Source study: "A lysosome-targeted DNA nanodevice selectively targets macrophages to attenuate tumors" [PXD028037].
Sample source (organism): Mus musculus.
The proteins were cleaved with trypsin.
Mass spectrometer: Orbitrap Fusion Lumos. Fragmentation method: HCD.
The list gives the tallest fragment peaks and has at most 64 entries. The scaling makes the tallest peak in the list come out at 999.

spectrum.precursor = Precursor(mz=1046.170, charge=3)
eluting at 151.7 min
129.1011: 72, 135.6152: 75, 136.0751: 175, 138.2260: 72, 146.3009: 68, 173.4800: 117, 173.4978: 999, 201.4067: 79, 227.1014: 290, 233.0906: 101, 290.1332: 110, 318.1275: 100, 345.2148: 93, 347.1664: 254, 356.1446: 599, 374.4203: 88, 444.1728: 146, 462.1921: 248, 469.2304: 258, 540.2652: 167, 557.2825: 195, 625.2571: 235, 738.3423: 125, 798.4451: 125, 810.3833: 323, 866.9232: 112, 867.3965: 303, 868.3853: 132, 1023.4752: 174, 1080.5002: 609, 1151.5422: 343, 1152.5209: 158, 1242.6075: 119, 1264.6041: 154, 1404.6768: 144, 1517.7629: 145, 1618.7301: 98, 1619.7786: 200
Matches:
1) KDVDVQIDQEAYLPEEIAGGVEIYN[+0.9840]GDR (confidence 90%)
Elemental formula: C136H210N34O51 | Theoretical neutral mass: 3135.4884 Da | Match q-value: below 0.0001 | Protein match: V-type proton ATPase subunit E 1 (Atp6v1e1, P50518) | Residues: 161-188 | Species: Mus musculus | Precursor neutral mass: 3135.488 Da
Assigned peaks: immonium Y (136.0751); b(2)-NH3 (227.1014); y(3) (347.1664); internal-PEE (356.1446); internal-DQEA (444.1728); y(4) (462.1921); internal-LPEE (469.2304); b(5)-NH3 (540.2652); b(5) (557.2825); y(5) (625.2571); y(6) (738.3423); b(7) (798.4451); y(15)^2 (810.3833); y(16)^2 (866.9232); y(7) (867.3965); y(9) (1023.4752); y(10) (1080.5002); y(11) (1151.5422); y(12) (1264.6041); b(12) (1404.6768); b(13) (1517.7629); y(15) (1619.7786)